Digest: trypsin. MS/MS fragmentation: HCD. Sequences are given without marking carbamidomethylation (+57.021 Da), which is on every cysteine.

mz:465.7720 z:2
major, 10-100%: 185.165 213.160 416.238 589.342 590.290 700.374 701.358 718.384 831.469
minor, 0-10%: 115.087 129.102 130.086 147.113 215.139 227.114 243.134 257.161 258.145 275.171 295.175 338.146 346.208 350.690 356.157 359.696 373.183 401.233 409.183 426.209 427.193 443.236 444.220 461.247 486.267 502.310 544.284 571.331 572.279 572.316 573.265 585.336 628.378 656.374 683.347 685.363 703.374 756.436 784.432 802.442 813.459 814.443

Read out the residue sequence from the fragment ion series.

The precursor, m/z 465.7720 with charge state 2+, has neutral mass 929.529 Da.

For the y series, read from the C-terminus and start from water plus a proton (19.018):
y1 147.113: +128.095 = K
y2 275.171: +128.058 = Q
y3 346.208: +71.037 = A
y4 502.310: +156.102 = R
y5 589.342: +87.032 = S
y6 718.384: +129.042 = E
y7 831.469: +113.085 = L/I
From the last y ion to the intact peptide (MH+): 99.07 = V

Reading the b ions from the N-terminus, with a proton (1.007) as the start:
b2 213.160: +212.153 = a gap, perhaps L/I + V
b ion 585.336: +372.176 = possibly W + W
b ion 656.374: +71.038 = A
b ion 784.432: +128.058 = Q
Remaining mass between the last b ion and MH+ - H2O: 128.09 = K

Assigned peptide VIESRAQK, theoretical mass 929.529 Da. The masses do not tell L from I, so that choice is not read from the ladders.

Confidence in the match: 99%
Assigned peaks:
147.113: y_1
275.171: y_2
346.208: y_3
502.310: y_4
589.342: y_5
295.175: y_5²⁺
718.384: y_6
359.696: y_6²⁺
831.469: y_7
416.238: y_7²⁺
213.160: b_2
585.336: b_5
656.374: b_6
784.432: b_7
129.102: y_1-H2O
130.086: y_1-NH3
257.161: y_2-H2O
258.145: y_2-NH3
571.331: y_5-H2O
572.316: y_5-NH3
700.374: y_6-H2O
701.358: y_6-NH3
350.690: y_6-H2O²⁺
813.459: y_7-H2O
814.443: y_7-NH3
185.165: a_2
628.378: a_6
756.436: a_7
215.139: internal IE-CO
243.134: internal IE
373.183: internal ESR
443.236: internal SRAQ
444.220: internal ESRA
486.267: internal IESR